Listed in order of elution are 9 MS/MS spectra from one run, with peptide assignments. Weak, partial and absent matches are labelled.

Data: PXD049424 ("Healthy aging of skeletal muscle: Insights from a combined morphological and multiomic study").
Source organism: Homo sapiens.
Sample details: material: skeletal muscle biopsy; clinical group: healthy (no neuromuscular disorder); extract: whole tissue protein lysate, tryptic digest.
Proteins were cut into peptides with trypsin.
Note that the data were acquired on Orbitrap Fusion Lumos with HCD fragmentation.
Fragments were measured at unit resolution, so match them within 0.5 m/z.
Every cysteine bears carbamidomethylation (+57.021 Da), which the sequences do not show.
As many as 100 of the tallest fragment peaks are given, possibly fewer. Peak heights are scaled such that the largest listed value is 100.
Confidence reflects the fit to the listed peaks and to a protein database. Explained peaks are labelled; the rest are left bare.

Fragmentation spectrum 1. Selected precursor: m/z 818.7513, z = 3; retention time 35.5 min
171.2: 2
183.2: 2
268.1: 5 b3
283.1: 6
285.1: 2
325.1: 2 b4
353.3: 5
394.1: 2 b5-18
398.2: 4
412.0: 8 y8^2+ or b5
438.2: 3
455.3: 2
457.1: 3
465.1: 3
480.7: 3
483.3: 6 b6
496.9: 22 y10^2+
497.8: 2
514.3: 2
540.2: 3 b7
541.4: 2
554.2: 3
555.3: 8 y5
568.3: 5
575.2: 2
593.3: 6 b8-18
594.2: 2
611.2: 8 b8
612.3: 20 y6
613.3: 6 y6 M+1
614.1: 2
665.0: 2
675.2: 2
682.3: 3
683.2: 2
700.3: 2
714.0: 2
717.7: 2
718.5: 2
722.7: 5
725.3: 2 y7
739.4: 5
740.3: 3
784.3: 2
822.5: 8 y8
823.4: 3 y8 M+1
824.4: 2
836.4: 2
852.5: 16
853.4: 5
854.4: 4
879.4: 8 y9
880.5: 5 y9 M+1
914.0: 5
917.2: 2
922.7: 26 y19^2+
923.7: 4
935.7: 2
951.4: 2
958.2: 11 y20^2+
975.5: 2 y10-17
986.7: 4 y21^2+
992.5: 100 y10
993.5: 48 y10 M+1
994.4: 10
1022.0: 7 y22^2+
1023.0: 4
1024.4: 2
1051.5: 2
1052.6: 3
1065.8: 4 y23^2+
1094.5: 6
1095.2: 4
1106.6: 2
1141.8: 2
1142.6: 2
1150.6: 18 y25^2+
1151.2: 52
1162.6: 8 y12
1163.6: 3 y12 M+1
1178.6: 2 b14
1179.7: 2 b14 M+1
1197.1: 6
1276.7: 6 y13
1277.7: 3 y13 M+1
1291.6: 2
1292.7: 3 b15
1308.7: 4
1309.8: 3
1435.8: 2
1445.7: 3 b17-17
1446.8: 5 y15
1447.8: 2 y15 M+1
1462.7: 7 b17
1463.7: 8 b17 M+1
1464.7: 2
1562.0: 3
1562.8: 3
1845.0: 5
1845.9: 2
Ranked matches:
#1 GPP[+15.9949]GSAGAPGKDGLNGLP[+15.9949]GPIGPP[+15.9949]GP[+15.9949]R (doubtful, 30%)
#2 GPP[+15.9949]GSAGAPGKDGLNGLP[+15.9949]GPIGP[+15.9949]P[+15.9949]GPR (doubtful, 30%)
Localization is not certain.

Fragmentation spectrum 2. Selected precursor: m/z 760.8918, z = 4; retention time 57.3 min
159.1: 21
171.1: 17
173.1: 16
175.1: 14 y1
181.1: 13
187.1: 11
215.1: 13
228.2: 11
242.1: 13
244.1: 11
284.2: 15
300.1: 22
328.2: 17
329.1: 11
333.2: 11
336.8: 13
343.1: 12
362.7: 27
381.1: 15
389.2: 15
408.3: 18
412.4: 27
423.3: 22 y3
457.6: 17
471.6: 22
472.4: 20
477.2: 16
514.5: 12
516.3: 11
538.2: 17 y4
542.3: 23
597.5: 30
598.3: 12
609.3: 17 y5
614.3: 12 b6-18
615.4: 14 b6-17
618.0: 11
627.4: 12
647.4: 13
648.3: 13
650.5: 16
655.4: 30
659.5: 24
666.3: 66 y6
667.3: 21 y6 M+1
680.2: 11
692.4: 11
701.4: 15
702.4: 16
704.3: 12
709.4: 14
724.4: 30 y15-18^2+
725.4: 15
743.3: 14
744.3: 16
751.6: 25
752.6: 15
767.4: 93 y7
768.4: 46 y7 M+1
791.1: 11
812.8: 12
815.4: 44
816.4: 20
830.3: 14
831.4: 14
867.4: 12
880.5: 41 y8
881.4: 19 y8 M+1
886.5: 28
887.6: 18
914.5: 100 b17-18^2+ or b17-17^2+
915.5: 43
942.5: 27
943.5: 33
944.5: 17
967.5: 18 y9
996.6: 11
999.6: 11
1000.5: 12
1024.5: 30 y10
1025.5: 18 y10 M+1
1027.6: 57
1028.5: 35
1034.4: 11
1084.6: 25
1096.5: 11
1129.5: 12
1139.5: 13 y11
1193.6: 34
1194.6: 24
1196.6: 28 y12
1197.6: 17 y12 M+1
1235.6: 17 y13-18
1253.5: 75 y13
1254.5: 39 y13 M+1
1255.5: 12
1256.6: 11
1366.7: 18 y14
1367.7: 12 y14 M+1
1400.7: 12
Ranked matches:
#1 AAYNLVKR[+0.9840]GITNLCVIGGDGSLTGADTFR (tentative, 55%)
#2 AAYNLVKRGITN[+0.9840]LCVIGGDGSLTGADTFR (doubtful, 35%)
Localization is not certain.
From protein: ATP-dependent 6-phosphofructokinase, muscle type (PFKM, P08237)

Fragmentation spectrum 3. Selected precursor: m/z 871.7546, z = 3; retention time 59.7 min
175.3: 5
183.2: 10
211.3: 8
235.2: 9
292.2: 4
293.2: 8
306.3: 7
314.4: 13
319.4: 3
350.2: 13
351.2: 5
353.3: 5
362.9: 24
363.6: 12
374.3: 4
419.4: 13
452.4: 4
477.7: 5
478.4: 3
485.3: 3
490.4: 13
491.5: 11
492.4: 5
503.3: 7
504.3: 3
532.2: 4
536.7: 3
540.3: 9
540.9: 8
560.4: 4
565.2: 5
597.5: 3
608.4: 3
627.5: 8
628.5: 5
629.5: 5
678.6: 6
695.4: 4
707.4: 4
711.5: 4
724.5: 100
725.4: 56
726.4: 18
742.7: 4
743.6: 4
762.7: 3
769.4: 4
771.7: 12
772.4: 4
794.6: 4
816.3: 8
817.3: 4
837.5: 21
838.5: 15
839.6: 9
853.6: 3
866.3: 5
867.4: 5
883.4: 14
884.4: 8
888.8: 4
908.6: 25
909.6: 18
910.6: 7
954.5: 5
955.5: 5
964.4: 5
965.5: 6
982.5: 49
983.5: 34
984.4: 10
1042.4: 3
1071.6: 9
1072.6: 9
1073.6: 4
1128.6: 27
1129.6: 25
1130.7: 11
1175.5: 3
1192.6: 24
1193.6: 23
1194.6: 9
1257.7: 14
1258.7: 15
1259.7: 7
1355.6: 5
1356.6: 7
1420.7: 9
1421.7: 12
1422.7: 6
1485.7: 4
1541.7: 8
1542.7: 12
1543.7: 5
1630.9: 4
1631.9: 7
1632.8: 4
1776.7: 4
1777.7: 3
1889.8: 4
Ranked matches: unknown

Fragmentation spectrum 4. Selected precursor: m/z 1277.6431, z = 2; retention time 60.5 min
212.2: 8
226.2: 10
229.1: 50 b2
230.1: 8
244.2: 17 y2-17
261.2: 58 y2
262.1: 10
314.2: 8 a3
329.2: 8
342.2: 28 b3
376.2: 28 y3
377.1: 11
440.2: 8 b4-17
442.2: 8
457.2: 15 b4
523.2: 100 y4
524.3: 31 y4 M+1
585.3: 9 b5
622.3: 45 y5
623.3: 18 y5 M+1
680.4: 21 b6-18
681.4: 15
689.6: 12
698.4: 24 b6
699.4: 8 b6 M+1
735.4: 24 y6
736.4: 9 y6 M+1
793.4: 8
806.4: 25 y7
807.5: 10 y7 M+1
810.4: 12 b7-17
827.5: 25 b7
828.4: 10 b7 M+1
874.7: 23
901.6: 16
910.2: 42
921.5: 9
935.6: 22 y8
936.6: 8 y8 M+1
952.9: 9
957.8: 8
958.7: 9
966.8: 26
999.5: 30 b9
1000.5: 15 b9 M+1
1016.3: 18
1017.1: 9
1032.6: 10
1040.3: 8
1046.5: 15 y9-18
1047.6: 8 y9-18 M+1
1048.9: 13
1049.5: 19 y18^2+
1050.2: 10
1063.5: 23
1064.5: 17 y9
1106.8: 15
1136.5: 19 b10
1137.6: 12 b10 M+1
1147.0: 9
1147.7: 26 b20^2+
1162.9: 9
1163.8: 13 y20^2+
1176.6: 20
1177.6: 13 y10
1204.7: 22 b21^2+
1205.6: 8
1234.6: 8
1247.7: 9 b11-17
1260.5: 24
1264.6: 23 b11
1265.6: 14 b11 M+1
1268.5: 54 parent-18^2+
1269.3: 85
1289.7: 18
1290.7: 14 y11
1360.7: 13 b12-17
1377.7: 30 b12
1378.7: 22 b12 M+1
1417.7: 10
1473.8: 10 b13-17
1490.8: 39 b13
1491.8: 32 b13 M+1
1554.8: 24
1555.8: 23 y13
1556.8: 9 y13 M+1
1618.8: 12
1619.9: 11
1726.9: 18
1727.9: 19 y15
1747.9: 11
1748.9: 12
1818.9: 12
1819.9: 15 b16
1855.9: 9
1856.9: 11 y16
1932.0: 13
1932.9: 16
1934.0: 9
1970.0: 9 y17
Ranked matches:
#1 NNIDKLEGDHQLIQ[+0.9840]EALVFDNK (tentative, 60%)
#2 NNIDKLEGDHQ[+0.9840]LIQEALVFDNK (doubtful, 30%)
Localization is not certain.
From protein: Alpha-actinin-2 (ACTN2, P35609)

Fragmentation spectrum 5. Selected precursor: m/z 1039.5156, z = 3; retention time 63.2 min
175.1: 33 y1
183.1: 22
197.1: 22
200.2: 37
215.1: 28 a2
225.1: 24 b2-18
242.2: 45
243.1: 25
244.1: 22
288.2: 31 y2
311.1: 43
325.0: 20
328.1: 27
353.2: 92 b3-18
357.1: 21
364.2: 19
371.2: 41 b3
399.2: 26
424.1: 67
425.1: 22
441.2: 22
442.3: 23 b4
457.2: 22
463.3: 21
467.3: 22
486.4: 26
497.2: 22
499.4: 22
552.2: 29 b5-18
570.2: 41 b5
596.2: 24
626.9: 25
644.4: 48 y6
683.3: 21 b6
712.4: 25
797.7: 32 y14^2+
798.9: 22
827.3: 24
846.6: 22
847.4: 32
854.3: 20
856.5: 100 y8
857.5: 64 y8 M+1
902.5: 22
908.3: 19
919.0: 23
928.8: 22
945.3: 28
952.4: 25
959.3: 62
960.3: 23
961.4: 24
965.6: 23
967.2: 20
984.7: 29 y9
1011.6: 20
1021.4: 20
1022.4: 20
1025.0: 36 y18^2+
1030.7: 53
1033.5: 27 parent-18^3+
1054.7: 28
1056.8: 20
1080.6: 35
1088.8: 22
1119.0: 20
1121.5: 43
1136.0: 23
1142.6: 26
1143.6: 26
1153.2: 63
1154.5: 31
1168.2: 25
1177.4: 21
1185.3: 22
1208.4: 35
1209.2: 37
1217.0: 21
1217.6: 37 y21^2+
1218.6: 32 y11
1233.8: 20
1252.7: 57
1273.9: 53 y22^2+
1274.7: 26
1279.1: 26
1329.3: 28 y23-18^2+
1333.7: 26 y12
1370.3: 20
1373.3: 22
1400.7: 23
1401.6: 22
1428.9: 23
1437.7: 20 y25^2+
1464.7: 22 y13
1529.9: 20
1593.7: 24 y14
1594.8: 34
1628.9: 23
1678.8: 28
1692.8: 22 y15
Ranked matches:
#1 ELQAQLQEQQ[+0.9840]VQVEMDM[+15.9949]SKPDLTAALR (tentative, 45%)
#2 ELQAQLQEQQVQ[+0.9840]VEMDM[+15.9949]SKPDLTAALR (doubtful, 15%)
#3 ELQAQLQEQQVQVEMDM[+15.9949]SKPDLTAALR isolated at M+1 (doubtful, 15%)
#4 ELQAQLQ[+0.9840]EQQVQVEMDM[+15.9949]SKPDLTAALR (doubtful, 10%)
From protein: Desmin (DES, P17661)

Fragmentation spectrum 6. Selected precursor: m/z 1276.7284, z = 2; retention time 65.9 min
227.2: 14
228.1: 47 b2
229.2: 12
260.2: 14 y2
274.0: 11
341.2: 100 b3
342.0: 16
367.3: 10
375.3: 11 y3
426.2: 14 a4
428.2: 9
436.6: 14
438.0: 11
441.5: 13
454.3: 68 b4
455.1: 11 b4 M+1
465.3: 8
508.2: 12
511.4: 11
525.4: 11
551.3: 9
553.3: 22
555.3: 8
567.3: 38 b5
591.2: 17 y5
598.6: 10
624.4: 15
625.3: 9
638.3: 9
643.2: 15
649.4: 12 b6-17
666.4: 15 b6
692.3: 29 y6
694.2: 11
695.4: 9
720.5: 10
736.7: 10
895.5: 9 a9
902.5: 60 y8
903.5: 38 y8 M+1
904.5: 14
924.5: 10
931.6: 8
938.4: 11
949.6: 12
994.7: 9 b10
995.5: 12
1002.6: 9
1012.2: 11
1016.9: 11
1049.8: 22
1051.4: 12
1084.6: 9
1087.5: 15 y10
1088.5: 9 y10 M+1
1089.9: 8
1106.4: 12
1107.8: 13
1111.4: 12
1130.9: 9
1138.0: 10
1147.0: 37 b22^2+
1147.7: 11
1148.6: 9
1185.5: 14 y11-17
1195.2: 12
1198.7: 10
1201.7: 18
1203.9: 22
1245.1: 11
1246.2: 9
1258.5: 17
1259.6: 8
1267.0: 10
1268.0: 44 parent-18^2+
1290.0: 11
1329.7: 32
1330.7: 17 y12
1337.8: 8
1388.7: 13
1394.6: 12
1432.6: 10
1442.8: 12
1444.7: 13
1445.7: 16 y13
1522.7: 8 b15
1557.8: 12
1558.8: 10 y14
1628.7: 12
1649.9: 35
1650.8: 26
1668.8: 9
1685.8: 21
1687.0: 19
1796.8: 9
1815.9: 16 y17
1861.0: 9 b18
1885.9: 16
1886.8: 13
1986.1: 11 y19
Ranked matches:
#1 LNIIIVAEGAIDKN[+0.9840]GKPITSEDIK (tentative, 60%)
#2 LNIIIVAEGAIDKNGKPITSEDIK isolated at M+1 (doubtful, 30%)
The extra dalton could be deamidation or an isotope peak.
From protein: ATP-dependent 6-phosphofructokinase, muscle type (PFKM, P08237)

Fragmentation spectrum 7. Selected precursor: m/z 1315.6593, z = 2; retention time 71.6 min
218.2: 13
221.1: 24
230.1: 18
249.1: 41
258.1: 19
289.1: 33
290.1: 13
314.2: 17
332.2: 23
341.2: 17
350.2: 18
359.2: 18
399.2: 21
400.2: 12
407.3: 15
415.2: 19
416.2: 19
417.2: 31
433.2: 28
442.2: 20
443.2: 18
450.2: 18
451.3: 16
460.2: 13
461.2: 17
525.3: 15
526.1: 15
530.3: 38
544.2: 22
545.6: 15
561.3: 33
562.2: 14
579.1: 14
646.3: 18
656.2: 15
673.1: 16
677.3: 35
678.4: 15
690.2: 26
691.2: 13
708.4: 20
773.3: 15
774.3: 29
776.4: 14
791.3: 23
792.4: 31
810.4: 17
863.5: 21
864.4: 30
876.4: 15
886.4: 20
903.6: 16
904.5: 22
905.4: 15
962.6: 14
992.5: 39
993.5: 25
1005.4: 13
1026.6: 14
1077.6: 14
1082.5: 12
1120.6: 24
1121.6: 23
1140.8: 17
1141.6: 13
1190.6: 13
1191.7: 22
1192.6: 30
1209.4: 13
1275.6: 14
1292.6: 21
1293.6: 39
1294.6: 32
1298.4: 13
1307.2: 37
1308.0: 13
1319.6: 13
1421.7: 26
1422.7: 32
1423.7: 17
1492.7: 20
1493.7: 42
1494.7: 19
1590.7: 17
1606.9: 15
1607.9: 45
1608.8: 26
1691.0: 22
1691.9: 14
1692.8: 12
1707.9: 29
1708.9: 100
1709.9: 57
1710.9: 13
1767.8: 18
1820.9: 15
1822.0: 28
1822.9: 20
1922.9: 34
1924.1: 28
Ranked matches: unidentified

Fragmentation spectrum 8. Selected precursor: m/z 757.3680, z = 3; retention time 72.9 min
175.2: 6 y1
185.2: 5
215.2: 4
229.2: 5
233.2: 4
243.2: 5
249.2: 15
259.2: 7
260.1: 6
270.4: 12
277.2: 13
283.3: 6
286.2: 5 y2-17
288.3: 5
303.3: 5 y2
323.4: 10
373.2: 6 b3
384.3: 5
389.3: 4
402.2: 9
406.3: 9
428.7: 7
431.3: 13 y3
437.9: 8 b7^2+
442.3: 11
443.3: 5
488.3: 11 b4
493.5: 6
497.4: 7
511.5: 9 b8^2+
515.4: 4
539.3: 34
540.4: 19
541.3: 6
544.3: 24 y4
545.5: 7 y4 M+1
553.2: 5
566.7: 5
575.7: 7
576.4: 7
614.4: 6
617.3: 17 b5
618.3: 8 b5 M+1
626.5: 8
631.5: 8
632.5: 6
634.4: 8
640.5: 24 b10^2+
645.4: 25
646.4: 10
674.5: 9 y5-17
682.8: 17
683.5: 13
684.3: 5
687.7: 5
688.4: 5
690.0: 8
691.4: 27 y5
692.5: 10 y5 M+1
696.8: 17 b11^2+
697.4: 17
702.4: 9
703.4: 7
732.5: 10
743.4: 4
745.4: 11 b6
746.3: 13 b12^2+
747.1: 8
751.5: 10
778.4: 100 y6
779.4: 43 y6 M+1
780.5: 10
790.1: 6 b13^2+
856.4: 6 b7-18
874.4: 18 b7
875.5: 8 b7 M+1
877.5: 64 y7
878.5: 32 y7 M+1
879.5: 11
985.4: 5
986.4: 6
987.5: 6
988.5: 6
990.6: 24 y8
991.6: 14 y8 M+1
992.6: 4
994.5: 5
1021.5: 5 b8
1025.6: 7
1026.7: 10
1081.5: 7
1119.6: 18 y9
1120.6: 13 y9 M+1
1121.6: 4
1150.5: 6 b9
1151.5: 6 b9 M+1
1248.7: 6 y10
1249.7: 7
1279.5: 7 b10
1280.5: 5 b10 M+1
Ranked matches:
#1 SERDEKEFEELVSFIQQR isolated at M+1 (leaning, 75%)

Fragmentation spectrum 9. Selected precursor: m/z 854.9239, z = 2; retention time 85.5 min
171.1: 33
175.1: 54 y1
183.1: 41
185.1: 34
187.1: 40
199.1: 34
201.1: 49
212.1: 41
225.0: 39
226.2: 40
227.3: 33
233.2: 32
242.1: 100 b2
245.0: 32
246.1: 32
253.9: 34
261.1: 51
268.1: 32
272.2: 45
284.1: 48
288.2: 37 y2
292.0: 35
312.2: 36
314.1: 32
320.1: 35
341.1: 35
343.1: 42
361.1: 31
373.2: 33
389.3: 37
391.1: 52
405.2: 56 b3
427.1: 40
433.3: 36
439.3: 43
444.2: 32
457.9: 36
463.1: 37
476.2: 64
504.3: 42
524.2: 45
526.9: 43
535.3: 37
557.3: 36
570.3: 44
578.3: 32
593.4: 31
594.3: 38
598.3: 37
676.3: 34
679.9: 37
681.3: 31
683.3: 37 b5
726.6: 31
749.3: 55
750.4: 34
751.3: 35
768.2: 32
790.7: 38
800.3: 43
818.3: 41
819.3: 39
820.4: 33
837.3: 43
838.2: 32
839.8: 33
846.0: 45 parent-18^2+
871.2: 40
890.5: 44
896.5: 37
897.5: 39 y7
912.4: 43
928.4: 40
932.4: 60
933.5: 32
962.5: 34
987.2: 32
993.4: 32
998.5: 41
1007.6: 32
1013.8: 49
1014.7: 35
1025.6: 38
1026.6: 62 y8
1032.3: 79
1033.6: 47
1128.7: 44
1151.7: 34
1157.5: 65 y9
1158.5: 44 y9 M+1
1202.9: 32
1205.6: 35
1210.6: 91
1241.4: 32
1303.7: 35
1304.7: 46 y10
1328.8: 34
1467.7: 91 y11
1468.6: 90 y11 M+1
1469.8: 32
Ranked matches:
#1 LQYFMEQ[+0.9840]FYGIIR (fairly confident, 95%)
Modifications: deamidation on Q7
Matched intensity: 18%
Cleavages seen: 7 of 12
From protein: DNA-dependent protein kinase catalytic subunit (PRKDC, P78527)
Order not shown by the fragments: L1-Q2, Q7-I11